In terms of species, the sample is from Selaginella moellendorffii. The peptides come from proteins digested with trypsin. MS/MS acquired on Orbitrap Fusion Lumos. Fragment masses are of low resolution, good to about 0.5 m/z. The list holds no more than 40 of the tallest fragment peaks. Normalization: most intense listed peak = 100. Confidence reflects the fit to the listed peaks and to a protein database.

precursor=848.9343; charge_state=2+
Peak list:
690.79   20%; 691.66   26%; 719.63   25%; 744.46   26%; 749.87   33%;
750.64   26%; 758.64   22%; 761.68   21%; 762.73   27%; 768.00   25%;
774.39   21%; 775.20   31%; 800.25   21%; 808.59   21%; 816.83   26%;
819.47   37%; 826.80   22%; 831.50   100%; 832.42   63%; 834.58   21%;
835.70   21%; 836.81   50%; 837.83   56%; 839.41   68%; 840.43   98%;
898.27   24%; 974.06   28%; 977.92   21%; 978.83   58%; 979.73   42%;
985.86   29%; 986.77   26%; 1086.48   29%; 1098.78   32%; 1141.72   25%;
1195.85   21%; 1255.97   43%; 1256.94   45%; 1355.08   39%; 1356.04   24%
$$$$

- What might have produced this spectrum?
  {"NDIVNYFSELNLQK": "99%"}

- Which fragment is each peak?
  831.50: y7
832.42: y7 13C
978.83: y8
1255.97: y10
979.73: y8 13C
1355.08: y11
744.46: y6
691.66: a6
1141.72: y9
719.63: b6
1356.04: y11 13C
1195.85: b10

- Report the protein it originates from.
  RRM domain-containing protein (SELMODRAFT_447264, D8SY30), residues 218 to 231 (other genes whose proteins hold it: 1).

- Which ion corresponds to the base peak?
  m/z: 831.50 | Ion: y7 | Description: the last 7 residues (SELNLQK), charge 1+

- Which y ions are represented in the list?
  y6, y7, y8, y9, y10 and y11.